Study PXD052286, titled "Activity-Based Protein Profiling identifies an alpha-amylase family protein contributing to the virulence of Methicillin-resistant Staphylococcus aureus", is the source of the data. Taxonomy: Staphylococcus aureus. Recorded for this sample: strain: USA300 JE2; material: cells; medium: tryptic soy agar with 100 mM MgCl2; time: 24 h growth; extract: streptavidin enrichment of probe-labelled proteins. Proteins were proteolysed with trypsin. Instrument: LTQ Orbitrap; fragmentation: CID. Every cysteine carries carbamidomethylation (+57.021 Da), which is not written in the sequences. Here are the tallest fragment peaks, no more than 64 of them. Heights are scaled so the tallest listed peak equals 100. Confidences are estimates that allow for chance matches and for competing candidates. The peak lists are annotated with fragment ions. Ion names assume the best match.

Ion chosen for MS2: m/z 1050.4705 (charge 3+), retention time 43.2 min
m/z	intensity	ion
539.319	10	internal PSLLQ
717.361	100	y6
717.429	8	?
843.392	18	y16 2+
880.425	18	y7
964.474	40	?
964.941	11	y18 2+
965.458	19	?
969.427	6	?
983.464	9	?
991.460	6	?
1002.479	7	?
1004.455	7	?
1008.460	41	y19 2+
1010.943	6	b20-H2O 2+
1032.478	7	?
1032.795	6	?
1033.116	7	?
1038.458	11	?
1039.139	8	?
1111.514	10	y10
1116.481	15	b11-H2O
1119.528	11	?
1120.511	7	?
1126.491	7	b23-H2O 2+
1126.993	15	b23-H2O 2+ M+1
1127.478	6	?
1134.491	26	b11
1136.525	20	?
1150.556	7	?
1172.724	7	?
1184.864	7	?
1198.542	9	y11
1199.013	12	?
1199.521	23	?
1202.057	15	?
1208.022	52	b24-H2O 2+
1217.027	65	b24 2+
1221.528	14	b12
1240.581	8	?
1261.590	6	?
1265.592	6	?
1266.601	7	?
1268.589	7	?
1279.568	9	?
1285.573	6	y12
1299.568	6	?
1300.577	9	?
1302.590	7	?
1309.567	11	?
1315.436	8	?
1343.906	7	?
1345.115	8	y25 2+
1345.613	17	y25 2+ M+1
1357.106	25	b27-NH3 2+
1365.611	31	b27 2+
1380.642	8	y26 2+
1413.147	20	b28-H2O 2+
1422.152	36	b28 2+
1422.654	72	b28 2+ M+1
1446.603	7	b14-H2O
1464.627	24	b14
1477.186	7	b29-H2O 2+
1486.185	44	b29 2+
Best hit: SCAAAGTECLISGWGNTKSSGSSYPSLLQC
Probability: 0.90
PTMs: only the fixed ones
Molecular formula: C130H205N37O48S3
Calculated mass: 3148.3900 Da
Error: -0.1 ppm
Share of listed intensity explained: 67%
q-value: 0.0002
Protein match: Trypsin (P00761)
Location: 116-145
Species: Sus scrofa